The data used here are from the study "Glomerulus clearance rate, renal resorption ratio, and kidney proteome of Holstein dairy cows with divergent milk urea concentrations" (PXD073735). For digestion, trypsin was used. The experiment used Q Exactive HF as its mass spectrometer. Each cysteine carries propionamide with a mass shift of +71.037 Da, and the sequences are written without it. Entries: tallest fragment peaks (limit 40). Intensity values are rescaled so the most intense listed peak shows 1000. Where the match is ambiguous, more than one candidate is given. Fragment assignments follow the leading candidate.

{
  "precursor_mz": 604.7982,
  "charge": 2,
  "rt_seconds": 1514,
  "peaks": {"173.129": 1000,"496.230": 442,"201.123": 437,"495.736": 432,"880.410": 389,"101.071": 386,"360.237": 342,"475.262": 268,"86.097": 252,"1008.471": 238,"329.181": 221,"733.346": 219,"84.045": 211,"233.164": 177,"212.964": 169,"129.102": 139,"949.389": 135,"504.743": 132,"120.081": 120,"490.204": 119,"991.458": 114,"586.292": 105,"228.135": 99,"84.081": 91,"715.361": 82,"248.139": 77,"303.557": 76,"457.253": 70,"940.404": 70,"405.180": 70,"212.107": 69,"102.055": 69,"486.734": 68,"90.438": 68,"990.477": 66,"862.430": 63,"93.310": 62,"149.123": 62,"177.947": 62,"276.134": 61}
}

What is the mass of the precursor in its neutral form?
1207.582 Da = 2 × (m/z − 1.00728).

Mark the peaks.
360.237 y3, 475.262 y4, 733.346 y6, 880.410 y7, 1008.471 y8, 504.743 y8^2+, 201.123 b2, 329.181 b3, 129.102 y1-H2O, 457.253 y4-H2O, 586.292 y5-H2O, 991.458 y8-NH3, 495.736 y8-H2O^2+, 496.230 y8-NH3^2+, 173.129 a2, 228.135 int VQ, 248.139 int QF-CO, 276.134 int QF, 84.045 imm E-H2O, 84.081 imm K-NH3, 101.071 imm Q, 102.055 imm E, 120.081 imm F

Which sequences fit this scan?
TVQFEEN(deam)GRK
Estimated probability: 0.99
Alternatives: n/a

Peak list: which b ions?
b2 and b3.

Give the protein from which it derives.
T-complex protein 1 subunit gamma (CCT3, Q3T0K2), residues 182 to 191.